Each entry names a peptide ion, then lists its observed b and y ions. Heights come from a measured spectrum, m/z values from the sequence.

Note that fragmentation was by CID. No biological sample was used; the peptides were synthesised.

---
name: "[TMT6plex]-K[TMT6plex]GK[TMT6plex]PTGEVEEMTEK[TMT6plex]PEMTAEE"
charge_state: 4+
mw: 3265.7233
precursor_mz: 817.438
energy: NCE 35
msms:
- {MZ: 277.103, relInt: 3, annotation: "y2"}
- {MZ: 348.140, relInt: 3, annotation: "y3"}
- {MZ: 449.188, relInt: 5, annotation: "y4"}
- {MZ: 462.629, relInt: 5, annotation: "b7 3+"}
- {MZ: 495.652, relInt: 2, annotation: "b8 3+"}
- {MZ: 501.357, relInt: 5, annotation: "b3 2+"}
- {MZ: 538.666, relInt: 8, annotation: "b9 3+"}
- {MZ: 580.228, relInt: 5, annotation: "y5"}
- {MZ: 581.680, relInt: 12, annotation: "b10 3+"}
- {MZ: 582.294, relInt: 18, annotation: "y8 2+"}
- {MZ: 587.428, relInt: 8, annotation: "b1"}
- {MZ: 600.408, relInt: 3, annotation: "b5 2+"}
- {MZ: 625.360, relInt: 29, annotation: "b11 3+"}
- {MZ: 628.918, relInt: 3, annotation: "b6 2+"}
- {MZ: 644.450, relInt: 8, annotation: "b2"}
- {MZ: 646.816, relInt: 5, annotation: "y9 2+"}
- {MZ: 659.043, relInt: 46, annotation: "b12 3+"}
- {MZ: 693.440, relInt: 25, annotation: "b7 2+"}
- {MZ: 697.340, relInt: 6, annotation: "y10 2+"}
- {MZ: 702.057, relInt: 57, annotation: "b13 3+"}
- {MZ: 709.271, relInt: 3, annotation: "y6"}
- {MZ: 742.974, relInt: 9, annotation: "b8 2+"}
- {MZ: 762.860, relInt: 8, annotation: "y11 2+"}
- {MZ: 806.324, relInt: 52, annotation: "y7"}
- {MZ: 807.495, relInt: 29, annotation: "b9 2+"}
- {MZ: 821.143, relInt: 100, annotation: "b14 3+"}
- {MZ: 853.494, relInt: 3, annotation: "b15 3+"}
- {MZ: 872.016, relInt: 34, annotation: "b10 2+"}
- {MZ: 875.101, relInt: 2, annotation: "y19 3+"}
- {MZ: 891.902, relInt: 2, annotation: "y13 2+"}
- {MZ: 894.108, relInt: 2, annotation: "y20 3+"}
- {MZ: 896.508, relInt: 54, annotation: "b16 3+"}
- {MZ: 937.537, relInt: 22, annotation: "b11 2+"}
- {MZ: 940.188, relInt: 82, annotation: "b17 3+"}
- {MZ: 941.437, relInt: 49, annotation: "y14 2+"}
- {MZ: 973.871, relInt: 62, annotation: "b18 3+"}
- {MZ: 988.060, relInt: 15, annotation: "b12 2+"}
- {MZ: 1001.707, relInt: 6, annotation: "b3"}
- {MZ: 1034.469, relInt: 6, annotation: "y16 2+"}
- {MZ: 1040.564, relInt: 97, annotation: "b20 3+"}
- {MZ: 1052.582, relInt: 32, annotation: "b13 2+"}
- {MZ: 1163.582, relInt: 9, annotation: "y8"}
- {MZ: 1231.211, relInt: 3, annotation: "b14 2+"}
- {MZ: 1292.624, relInt: 5, annotation: "y9"}
- {MZ: 1393.672, relInt: 3, annotation: "y10"}
- {MZ: 1460.302, relInt: 2, annotation: "b18 2+"}

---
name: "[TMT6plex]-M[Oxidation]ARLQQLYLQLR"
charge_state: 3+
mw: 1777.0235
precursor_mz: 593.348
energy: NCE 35
msms:
- {MZ: 175.119, relInt: 13, annotation: "y1"}
- {MZ: 288.203, relInt: 10, annotation: "y2"}
- {MZ: 302.676, relInt: 12, annotation: "b3 2+"}
- {MZ: 346.708, relInt: 3, annotation: "y5 2+"}
- {MZ: 359.218, relInt: 6, annotation: "b4 2+"}
- {MZ: 377.206, relInt: 15, annotation: "b1"}
- {MZ: 403.250, relInt: 1, annotation: "y6 2+"}
- {MZ: 416.262, relInt: 23, annotation: "y3"}
- {MZ: 423.247, relInt: 8, annotation: "b5 2+"}
- {MZ: 448.243, relInt: 8, annotation: "b2"}
- {MZ: 487.276, relInt: 10, annotation: "b6 2+"}
- {MZ: 529.346, relInt: 29, annotation: "y4"}
- {MZ: 531.309, relInt: 9, annotation: "y8 2+"}
- {MZ: 543.818, relInt: 17, annotation: "b7 2+"}
- {MZ: 604.344, relInt: 9, annotation: "b3"}
- {MZ: 625.350, relInt: 45, annotation: "b8 2+"}
- {MZ: 665.901, relInt: 6, annotation: "y10 2+"}
- {MZ: 681.892, relInt: 37, annotation: "b9 2+"}
- {MZ: 692.409, relInt: 92, annotation: "y5"}
- {MZ: 701.420, relInt: 56, annotation: "y11 2+"}
- {MZ: 717.428, relInt: 3, annotation: "b4"}
- {MZ: 745.921, relInt: 92, annotation: "b10 2+"}
- {MZ: 802.463, relInt: 100, annotation: "b11 2+"}
- {MZ: 805.493, relInt: 47, annotation: "y6"}
- {MZ: 845.486, relInt: 1, annotation: "b5"}
- {MZ: 933.552, relInt: 27, annotation: "y7"}
- {MZ: 1061.610, relInt: 8, annotation: "y8"}
- {MZ: 1086.629, relInt: 1, annotation: "b7"}
- {MZ: 1174.694, relInt: 10, annotation: "y9"}

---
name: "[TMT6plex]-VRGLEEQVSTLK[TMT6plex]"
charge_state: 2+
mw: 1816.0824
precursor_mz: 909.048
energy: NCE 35
msms:
- {MZ: 329.239, relInt: 8, annotation: "b1"}
- {MZ: 376.276, relInt: 75, annotation: "y1"}
- {MZ: 457.269, relInt: 7, annotation: "b6 2+"}
- {MZ: 485.340, relInt: 21, annotation: "b2"}
- {MZ: 489.360, relInt: 37, annotation: "y2"}
- {MZ: 521.298, relInt: 10, annotation: "b7 2+"}
- {MZ: 542.361, relInt: 3, annotation: "b3"}
- {MZ: 570.832, relInt: 7, annotation: "b8 2+"}
- {MZ: 590.407, relInt: 42, annotation: "y3"}
- {MZ: 614.348, relInt: 10, annotation: "b9 2+"}
- {MZ: 638.372, relInt: 9, annotation: "y9 2+"}
- {MZ: 655.445, relInt: 29, annotation: "b4"}
- {MZ: 664.872, relInt: 10, annotation: "b10 2+"}
- {MZ: 666.882, relInt: 10, annotation: "y10 2+"}
- {MZ: 677.440, relInt: 80, annotation: "y4"}
- {MZ: 721.414, relInt: 8, annotation: "b11 2+"}
- {MZ: 744.933, relInt: 16, annotation: "y11 2+"}
- {MZ: 776.508, relInt: 27, annotation: "y5"}
- {MZ: 784.488, relInt: 100, annotation: "b5"}
- {MZ: 913.530, relInt: 19, annotation: "b6"}
- {MZ: 1033.609, relInt: 82, annotation: "y7"}
- {MZ: 1041.589, relInt: 30, annotation: "b7"}
- {MZ: 1140.657, relInt: 32, annotation: "b8"}
- {MZ: 1162.652, relInt: 12, annotation: "y8"}
- {MZ: 1227.689, relInt: 16, annotation: "b9"}
- {MZ: 1275.736, relInt: 5, annotation: "y9"}
- {MZ: 1328.737, relInt: 19, annotation: "b10"}
- {MZ: 1332.757, relInt: 56, annotation: "y10"}
- {MZ: 1441.821, relInt: 53, annotation: "b11"}
- {MZ: 1488.858, relInt: 5, annotation: "y11"}

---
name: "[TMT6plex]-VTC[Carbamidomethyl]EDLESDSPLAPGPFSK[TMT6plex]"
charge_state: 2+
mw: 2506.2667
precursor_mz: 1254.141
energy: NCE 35
msms:
- {MZ: 376.276, relInt: 2, annotation: "y1"}
- {MZ: 430.286, relInt: 1, annotation: "b2"}
- {MZ: 463.308, relInt: 4, annotation: "y2"}
- {MZ: 590.317, relInt: 1, annotation: "b3"}
- {MZ: 707.429, relInt: 10, annotation: "y4"}
- {MZ: 719.360, relInt: 3, annotation: "b4"}
- {MZ: 764.450, relInt: 7, annotation: "y5"}
- {MZ: 834.386, relInt: 20, annotation: "b5"}
- {MZ: 861.503, relInt: 100, annotation: "y6"}
- {MZ: 932.540, relInt: 18, annotation: "y7"}
- {MZ: 947.471, relInt: 4, annotation: "b6"}
- {MZ: 1045.624, relInt: 3, annotation: "y8"}
- {MZ: 1076.513, relInt: 15, annotation: "b7"}
- {MZ: 1142.677, relInt: 15, annotation: "y9"}
- {MZ: 1163.545, relInt: 4, annotation: "b8"}
- {MZ: 1229.709, relInt: 31, annotation: "y10"}
- {MZ: 1278.572, relInt: 43, annotation: "b9"}
- {MZ: 1344.736, relInt: 2, annotation: "y11"}
- {MZ: 1365.604, relInt: 17, annotation: "b10"}
- {MZ: 1431.768, relInt: 8, annotation: "y12"}
- {MZ: 1462.657, relInt: 1, annotation: "b11"}
- {MZ: 1560.811, relInt: 2, annotation: "y13"}
- {MZ: 1575.741, relInt: 19, annotation: "b12"}
- {MZ: 1646.778, relInt: 67, annotation: "b13"}
- {MZ: 1673.895, relInt: 8, annotation: "y14"}
- {MZ: 1788.922, relInt: 2, annotation: "y15"}
- {MZ: 1800.852, relInt: 3, annotation: "b15"}